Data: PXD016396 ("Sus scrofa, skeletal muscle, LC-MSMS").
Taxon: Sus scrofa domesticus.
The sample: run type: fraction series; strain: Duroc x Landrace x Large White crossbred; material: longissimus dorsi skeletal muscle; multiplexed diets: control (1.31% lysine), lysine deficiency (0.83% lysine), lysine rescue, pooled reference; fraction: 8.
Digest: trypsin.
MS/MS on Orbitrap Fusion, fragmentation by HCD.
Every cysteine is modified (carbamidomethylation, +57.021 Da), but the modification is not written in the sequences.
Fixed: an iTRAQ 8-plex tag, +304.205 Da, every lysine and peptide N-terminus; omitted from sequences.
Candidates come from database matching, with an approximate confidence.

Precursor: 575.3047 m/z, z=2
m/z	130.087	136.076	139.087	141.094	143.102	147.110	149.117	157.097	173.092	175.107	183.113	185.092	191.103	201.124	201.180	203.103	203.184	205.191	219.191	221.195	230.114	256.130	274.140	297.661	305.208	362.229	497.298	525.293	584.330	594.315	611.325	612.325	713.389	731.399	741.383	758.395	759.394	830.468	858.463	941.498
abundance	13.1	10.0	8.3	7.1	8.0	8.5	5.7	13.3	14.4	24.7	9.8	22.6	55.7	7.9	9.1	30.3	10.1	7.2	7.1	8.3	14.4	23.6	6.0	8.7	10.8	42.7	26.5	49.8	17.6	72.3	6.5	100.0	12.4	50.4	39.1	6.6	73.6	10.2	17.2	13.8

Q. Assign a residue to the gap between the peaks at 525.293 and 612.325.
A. The peaks are 87.032 apart, matching serine (S) with residue mass 87.032.

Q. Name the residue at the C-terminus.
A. Residue: alanine (A).

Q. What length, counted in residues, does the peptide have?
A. The peptide is 8 residues long.

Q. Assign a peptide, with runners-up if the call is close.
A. GYSFVTTA (confidence 0.99)

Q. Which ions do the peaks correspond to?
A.
136.076 → imm. Y
173.092 → y2-18
175.107 → internal TT-28
183.113 → internal VT-18
185.092 → internal TT-18
191.103 → y2
201.124 → internal VT
203.103 → internal TT
274.140 → y3-18
362.229 → b1
497.298 → a2
525.293 → b2
584.330 → a3
594.315 → b3-18
612.325 → b3
731.399 → a4
741.383 → b4-18
759.394 → b4
830.468 → a5
858.463 → b5
941.498 → b6-18

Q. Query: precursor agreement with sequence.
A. The error is -6.3 ppm relative to the theoretical m/z of 575.3083.

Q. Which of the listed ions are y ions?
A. y2.

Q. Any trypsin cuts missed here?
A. Zero missed sites.